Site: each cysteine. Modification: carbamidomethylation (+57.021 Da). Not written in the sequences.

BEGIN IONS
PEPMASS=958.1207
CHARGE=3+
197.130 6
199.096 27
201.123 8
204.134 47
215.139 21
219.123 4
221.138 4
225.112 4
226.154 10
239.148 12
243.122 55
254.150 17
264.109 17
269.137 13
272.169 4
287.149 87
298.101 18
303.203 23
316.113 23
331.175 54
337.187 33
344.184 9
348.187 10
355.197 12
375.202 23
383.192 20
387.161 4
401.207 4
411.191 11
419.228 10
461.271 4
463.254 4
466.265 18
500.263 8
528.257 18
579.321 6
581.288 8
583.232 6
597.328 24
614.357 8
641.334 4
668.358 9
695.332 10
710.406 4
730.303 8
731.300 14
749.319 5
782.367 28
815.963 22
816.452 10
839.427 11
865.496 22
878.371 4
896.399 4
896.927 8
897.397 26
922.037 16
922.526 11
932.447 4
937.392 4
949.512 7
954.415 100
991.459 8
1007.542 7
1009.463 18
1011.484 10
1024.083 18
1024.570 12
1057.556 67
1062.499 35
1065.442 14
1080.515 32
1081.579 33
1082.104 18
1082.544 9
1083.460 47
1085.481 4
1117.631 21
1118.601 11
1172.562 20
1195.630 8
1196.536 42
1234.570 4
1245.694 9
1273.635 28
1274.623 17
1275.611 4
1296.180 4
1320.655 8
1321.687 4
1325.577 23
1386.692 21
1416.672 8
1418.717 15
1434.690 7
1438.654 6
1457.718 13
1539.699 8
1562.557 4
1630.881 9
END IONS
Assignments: 204.134 y2, 303.203 y3, 466.265 y4, 581.288 y5, 695.332 y6, 782.367 y7, 897.397 y8, 954.415 y9, 1083.460 y10, 1196.536 y11, 1325.577 y12, 1438.654 y13, 1539.699 y14, 896.927 y17²⁺, 932.447 y18²⁺, 387.161 b5, 749.319 b9, 896.399 b10, 1009.463 b11, 1080.515 b12, 1234.570 b14, 1434.690 b16, 937.392 y9-NH3, 1065.442 y10-H2O, 731.300 b9-H2O, 878.371 b10-H2O, 991.459 b11-H2O, 1062.499 b12-H2O, 1416.672 b16-H2O, 254.150 int. PGV, 355.197 int. PGVT
Ranking:
1. GSGGQSFGAFLAPGVTLELEGDSNDYVGK, probability 0.90
Modifications: none
Formula: C126H190N32O45
Calculated monoisotopic mass: 2871.3563 Da
Precursor error: -5.6 ppm
Cleavages seen: 19 of 28
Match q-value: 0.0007
Order taken from the database: G1-Q5, S6-A9, P13-G14, G28-K29

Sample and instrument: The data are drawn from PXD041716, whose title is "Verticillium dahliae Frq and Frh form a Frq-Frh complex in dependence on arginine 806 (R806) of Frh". Taxon: Verticillium dahliae JR2. Sample conditions: strain: JR2; material: mycelium; medium: simulated xylem medium; time: 2 days; extract: GFP pull-down eluate. Digestion of the proteins employed trypsin. MS/MS acquired on Q Exactive HF. Fragments with a clear isotope pattern were recalculated as singly charged ions.